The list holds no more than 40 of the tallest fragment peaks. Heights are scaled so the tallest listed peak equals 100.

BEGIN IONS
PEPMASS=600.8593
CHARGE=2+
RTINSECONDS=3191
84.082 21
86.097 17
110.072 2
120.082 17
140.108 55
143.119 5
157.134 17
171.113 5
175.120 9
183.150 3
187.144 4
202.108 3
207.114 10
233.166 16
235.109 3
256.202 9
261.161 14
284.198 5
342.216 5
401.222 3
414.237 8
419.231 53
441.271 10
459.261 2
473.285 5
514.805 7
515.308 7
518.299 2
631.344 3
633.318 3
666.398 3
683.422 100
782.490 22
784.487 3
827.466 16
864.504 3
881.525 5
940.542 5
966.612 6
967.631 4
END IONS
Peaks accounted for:
86.097  L/I immonium
120.082  F immonium
143.119  LG-CO internal
171.113  LG internal
175.120  y1
207.114  a2
235.109  b2
256.202  K(prop)V-CO internal
284.198  K(prop)V internal
342.216  y6++
401.222  b3-H2O
419.231  b3
473.285  y4
518.299  b4
666.398  y6-NH3
683.422  y6
782.490  y7
966.612  y8
Peptide matches:
#1 SFK(prop)VPLGK(prop)GR, 0.90
Elemental formula: C56H93N15O14
Theoretical neutral mass: 1199.7026 Da
Precursor error: +1.2 ppm
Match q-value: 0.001
Protein: Abasic site processing protein HMCES (HMCES, Q96FZ2)
Location: 107-116
Order taken from the database: S1-F2, P5-L6, G7-G9

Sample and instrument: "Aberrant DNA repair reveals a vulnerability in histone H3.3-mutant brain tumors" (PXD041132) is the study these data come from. Source species: Homo sapiens. Conditions of this sample: strain: U2OS; material: cells (histone gel bands from total extract). Digestion was done with trypsin. Instrument used: Q Exactive HF. Fragmentation used: HCD.